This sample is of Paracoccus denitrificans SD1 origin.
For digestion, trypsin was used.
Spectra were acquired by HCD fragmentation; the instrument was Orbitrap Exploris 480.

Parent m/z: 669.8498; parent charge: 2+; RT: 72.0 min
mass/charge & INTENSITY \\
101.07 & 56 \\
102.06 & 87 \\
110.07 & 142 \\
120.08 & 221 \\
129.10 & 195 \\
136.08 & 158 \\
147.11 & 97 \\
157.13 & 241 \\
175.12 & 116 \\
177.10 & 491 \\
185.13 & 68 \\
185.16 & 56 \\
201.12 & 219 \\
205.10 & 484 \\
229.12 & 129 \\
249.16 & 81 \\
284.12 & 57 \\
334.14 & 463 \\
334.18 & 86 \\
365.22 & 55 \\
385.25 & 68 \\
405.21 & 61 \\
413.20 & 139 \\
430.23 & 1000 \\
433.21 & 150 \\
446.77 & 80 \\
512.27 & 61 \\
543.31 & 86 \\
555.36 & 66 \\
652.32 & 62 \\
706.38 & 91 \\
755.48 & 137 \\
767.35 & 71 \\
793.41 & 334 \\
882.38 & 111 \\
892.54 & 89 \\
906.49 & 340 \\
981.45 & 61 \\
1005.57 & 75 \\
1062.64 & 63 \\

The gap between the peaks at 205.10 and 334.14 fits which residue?
The interval measures 129.04 and matches glutamate (E), residue mass 129.04.

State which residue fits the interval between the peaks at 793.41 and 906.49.
The separation is 113.08, consistent with leucine or isoleucine (L/I) at residue mass 113.08.

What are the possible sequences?
GFEVISYIPGEK - 99%

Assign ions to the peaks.
102.06 [imm. E], 120.08 [imm. F], 129.10 [y1-H2O], 136.08 [imm. Y], 147.11 [y1], 177.10 [a2], 201.12 [IS internal], 205.10 [b2], 229.12 [EV internal], 284.12 [PGE internal], 334.14 [b3], 405.21 [a4], 413.20 [y4-NH3], 430.23 [y4], 433.21 [b4], 543.31 [y5], 706.38 [y6], 793.41 [y7], 906.49 [y8], 1005.57 [y9]

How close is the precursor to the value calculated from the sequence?
Theoretical m/z 669.8506; mass error -1.2 ppm.

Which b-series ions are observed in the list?
b2, b3 and b4.